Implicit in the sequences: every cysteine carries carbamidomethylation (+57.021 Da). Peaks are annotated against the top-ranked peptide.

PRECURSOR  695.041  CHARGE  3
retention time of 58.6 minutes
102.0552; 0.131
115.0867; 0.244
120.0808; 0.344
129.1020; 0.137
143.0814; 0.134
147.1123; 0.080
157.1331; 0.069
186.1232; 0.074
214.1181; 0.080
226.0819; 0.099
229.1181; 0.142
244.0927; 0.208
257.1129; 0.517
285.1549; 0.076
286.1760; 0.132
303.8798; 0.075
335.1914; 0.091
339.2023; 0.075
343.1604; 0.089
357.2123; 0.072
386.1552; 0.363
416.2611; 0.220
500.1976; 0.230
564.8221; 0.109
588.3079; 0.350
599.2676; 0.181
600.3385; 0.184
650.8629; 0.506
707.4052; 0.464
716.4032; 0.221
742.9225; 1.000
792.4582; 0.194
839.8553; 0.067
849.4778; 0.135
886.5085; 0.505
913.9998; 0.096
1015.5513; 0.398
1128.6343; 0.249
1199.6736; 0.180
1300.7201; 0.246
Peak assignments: 102.0552: immonium E, 186.1232: internal-KG, 214.1181: internal-NV, 226.0819: internal-EN-H2O, 229.1181: a2+, 244.0927: internal-EN, 257.1129: b2+, 285.1549: internal-NVA, 286.1760: internal-AIT, 343.1604: internal-VEN, 357.2123: internal-AITA, 386.1552: b3+, 416.2611: y4+, 500.1976: b4+, 564.8221: y11++, 588.3079: y6+, 599.2676: b5+, 600.3385: y12++, 650.8629: y13++, 707.4052: y14++, 716.4032: y7+, 742.9225: y15++, 792.4582: y16++, 849.4778: y17++, 886.5085: y9+, 913.9998: y18++, 1015.5513: y10+, 1128.6343: y11+, 1199.6736: y12+, 1300.7201: y13+
Matches: {"(fo)-EVENVAITALEGLKGDLAGR": 0.90}
Elemental formula: C89H151N25O32 | Calculated mass: 2082.0957 Da | Share of listed intensity explained: 85% | Backbone bonds with an ion: 13 of 19 | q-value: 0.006 | Taxon: Homo sapiens

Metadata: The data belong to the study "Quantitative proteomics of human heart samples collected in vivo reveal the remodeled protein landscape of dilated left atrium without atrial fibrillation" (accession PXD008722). The sample under study is from Homo sapiens. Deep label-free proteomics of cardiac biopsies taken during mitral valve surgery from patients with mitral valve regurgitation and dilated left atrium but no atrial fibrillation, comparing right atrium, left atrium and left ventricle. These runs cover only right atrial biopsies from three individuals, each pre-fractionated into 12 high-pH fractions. The sample: material: right atrium biopsy; clinical group: mitral valve regurgitation; fraction: 1. Peptides were produced with trypsin as the protease. Fragmentation: HCD; instrument: Q Exactive.